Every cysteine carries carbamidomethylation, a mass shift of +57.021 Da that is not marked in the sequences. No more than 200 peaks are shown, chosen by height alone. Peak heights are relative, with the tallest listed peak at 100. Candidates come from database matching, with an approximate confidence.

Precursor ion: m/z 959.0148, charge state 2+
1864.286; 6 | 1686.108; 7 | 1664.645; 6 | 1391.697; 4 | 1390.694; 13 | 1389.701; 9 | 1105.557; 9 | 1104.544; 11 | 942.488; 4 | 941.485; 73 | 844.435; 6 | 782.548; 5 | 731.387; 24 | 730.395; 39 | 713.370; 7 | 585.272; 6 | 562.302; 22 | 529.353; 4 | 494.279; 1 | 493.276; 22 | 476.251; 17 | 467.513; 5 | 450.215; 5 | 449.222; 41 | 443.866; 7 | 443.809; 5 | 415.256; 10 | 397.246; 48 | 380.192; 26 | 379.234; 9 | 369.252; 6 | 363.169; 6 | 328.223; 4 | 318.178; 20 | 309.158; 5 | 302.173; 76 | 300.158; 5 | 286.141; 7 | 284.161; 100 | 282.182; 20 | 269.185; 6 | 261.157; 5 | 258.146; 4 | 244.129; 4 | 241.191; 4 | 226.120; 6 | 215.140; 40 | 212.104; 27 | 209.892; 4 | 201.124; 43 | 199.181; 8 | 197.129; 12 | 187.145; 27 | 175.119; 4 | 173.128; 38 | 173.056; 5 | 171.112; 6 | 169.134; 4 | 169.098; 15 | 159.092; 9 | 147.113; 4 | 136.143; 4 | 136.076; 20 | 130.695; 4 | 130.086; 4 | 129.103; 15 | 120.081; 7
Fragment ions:
147.113	y1
261.157	y2
318.178	y3
449.222	y4
562.302	y5
730.395	y7
844.435	y8
941.485	y9
1104.544	y10
1389.701	y13
201.124	b2
302.173	b3
415.256	b4
129.103	y1-H2O
130.086	y1-NH3
244.129	y2-NH3
713.370	y7-NH3
284.161	b3-H2O
397.246	b4-H2O
173.128	a2
169.098	int PA
171.112	int LG
187.145	int LT-CO
197.129	int LT-H2O
212.104	int PN
215.140	int LT
282.182	int PAI
286.141	int GEV
300.158	int LGE
309.158	int PNP
328.223	int LTL
380.192	int PNPA
493.276	int PNPAI
136.076	immonium Y
494.279	int PNPAI M+1
942.488	y9 M+1
1105.557	y10 M+1
1390.694	y13 M+1
1391.697	y13 M+2
Peptide call: SLTLLGEVYPNPAIMGNK
Estimated probability: 99%
Mods: none
Chemical formula: C86H141N21O26S
Calculated monoisotopic mass: 1916.0077 Da
Precursor mass error: +3.8 ppm
Intensity explained: 82%
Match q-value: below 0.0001
Protein match: GDP-mannose pyrophosphatase (HMPREF9195_01442, A0AA87NRD6)
Order taken from the database: S1-L2, G6-V8, P12-A13

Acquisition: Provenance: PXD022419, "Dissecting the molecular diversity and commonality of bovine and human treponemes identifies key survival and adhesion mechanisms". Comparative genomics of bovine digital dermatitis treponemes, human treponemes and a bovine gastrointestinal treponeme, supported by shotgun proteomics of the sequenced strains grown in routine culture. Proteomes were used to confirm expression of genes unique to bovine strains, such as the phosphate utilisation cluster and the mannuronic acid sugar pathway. Sample details: material: cell pellet. Protease: trypsin. Analysis was carried out on Q Exactive.